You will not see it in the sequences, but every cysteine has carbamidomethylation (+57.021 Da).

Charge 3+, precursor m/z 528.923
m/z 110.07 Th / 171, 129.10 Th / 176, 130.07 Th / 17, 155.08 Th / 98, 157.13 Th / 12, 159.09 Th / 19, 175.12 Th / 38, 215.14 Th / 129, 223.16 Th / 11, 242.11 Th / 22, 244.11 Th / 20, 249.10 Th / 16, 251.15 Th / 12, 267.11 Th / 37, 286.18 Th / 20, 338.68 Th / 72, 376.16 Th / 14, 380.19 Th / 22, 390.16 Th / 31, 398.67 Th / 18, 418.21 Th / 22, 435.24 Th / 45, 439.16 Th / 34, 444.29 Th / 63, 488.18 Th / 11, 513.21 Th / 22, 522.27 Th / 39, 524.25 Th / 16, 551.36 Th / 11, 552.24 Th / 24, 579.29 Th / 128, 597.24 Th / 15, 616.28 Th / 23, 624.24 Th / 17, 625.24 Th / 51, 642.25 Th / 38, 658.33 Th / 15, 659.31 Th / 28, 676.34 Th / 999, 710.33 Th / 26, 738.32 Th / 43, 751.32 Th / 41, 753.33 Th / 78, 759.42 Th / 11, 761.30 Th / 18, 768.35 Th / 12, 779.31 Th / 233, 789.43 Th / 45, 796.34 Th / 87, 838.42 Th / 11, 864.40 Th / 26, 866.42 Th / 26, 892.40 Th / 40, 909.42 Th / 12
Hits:
1. [+43.0058]-KWGDEHIPGSPYR, probability 99%
Mods: carbamylation on the N-terminus | Elemental formula: C71H101N21O21 | Monoisotopic mass: 1583.7481 Da | Protein: Filamin-A (FLNA, P21333) | Protein positions: 2631-2643 | Taxon: Homo sapiens | Order not shown by the fragments: K1-H6, P11-Y12
Peak identities: 175.12 (y1 +R), 435.24 (y3 +PY), 522.27 (y4 +S), 579.29 (y5 +G), 676.34 (y6 +P), 338.68 (y6++), 789.43 (y7 +I), 796.34 (b6), 398.67 (b6++), 909.42 (b7 +I), 418.21 (y3-NH3), 658.33 (y6-H2O), 659.31 (y6-NH3), 513.21 (b4-NH3), 642.25 (b5-NH3), 779.31 (b6-NH3), 390.16 (b6-NH3++), 892.40 (b7-NH3), 768.35 (a6), 155.08 (internal-PG), 223.16 (internal-HI-CO), 242.11 (internal-PGS), 244.11 (internal-WG), 249.10 (internal-EH-H2O), 251.15 (internal-HI), 267.11 (internal-EH), 380.19 (internal-EHI), 439.16 (internal-GDEH), 488.18 (internal-WGDE), 110.07 (Imm-H), 159.09 (Imm-W)

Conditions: Source organism: Homo sapiens. Conditions of this sample: clinical group: histologically normal; time: adult; material: monocytes; extract: basic reversed-phase peptide fractionation; method: basic reversed-phase fractionation, LTQ Orbitrap Velos; fraction: 14. Fragmentation type: HCD.